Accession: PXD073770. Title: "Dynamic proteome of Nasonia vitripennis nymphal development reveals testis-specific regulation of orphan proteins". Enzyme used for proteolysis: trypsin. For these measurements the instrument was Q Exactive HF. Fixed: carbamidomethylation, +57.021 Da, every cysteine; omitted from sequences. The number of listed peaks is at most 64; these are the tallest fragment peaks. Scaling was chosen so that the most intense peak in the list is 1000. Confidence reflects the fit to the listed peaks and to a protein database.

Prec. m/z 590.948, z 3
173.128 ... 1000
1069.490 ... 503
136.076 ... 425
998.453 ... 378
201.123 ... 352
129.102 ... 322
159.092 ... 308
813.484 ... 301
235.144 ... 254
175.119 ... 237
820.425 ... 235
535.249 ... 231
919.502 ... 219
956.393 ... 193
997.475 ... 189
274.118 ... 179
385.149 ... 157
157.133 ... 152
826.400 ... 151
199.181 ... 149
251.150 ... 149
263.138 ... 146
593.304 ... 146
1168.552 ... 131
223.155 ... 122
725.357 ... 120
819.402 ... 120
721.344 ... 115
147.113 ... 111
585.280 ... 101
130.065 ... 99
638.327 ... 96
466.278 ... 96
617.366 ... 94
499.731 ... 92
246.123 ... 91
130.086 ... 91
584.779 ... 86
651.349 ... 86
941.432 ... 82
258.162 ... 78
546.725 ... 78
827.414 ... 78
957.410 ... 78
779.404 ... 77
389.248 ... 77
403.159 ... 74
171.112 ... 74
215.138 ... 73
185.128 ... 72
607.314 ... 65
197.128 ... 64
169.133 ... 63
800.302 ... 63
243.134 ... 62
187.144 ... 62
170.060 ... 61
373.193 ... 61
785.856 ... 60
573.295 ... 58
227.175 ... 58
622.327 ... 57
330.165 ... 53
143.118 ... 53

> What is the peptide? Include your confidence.
SLESWVAGDTSGDYKR
Estimated probability: 99%

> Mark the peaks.
173.128 = a2 | 1069.490 = y10 | 136.076 = imm. Y | 998.453 = y9 | 201.123 = b2 | 159.092 = imm. W | 175.119 = y1 | 535.249 = y10++ | 274.118 = int SW | 385.149 = int ESW-H2O | 826.400 = y7 | 1168.552 = y11 | 725.357 = y6 | 721.344 = y13++ | 585.280 = parent-NH3+++ | 638.327 = y5 | 466.278 = y3 | 499.731 = y9++ | 246.123 = int SW-CO | 584.779 = y11++ | 941.432 = y8 | 403.159 = int ESW | 171.112 = int VA | 215.138 = int LE-CO | 243.134 = int LE | 785.856 = y14++ | 330.165 = b3 | 143.118 = int VA-CO